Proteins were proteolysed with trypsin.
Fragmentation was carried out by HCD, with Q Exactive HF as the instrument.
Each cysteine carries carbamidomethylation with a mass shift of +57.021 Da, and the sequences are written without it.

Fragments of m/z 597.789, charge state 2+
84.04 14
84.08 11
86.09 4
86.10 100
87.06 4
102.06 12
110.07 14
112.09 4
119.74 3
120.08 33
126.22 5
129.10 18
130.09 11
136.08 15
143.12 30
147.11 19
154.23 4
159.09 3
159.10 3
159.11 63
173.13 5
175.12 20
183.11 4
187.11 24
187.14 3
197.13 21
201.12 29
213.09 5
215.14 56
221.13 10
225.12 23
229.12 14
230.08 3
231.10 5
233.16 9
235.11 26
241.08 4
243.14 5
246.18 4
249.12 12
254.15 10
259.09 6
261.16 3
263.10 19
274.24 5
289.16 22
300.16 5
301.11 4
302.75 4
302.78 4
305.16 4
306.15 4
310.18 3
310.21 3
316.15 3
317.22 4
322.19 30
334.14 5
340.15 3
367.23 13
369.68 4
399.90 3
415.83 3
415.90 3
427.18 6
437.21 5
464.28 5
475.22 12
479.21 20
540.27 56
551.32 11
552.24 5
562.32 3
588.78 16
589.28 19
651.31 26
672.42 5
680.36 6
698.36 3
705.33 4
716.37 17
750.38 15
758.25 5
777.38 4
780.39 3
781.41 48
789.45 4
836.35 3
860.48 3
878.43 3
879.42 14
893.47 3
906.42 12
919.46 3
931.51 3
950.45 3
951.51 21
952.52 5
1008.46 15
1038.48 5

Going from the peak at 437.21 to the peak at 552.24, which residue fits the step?
The peaks are 115.03 apart, matching aspartate (D) with residue mass 115.03.

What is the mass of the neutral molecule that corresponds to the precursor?
Subtract 1.00728 from the m/z and multiply the result by 2: 1193.563 Da.

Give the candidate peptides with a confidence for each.
SVEEVVDDFR
Posterior probability: 99%
Alternative assignments: none in contention

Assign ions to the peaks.
84.04 → immonium E-H2O
102.06 → immonium E
112.09 → immonium R-NH3
120.08 → immonium F
159.11 → a2
175.12 → y1
187.11 → b2
305.16 → y2-NH3
316.15 → b3
322.19 → y2
427.18 → b4-H2O
437.21 → y3
552.24 → y4
588.78 → p-H2O²⁺
589.28 → p-NH3²⁺
651.31 → y5
750.38 → y6
879.42 → y7
1008.46 → y8

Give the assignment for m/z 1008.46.
The annotation at m/z 1008.46 is y8, which stands for the last 8 residues (EEVVDDFR), charge 1+.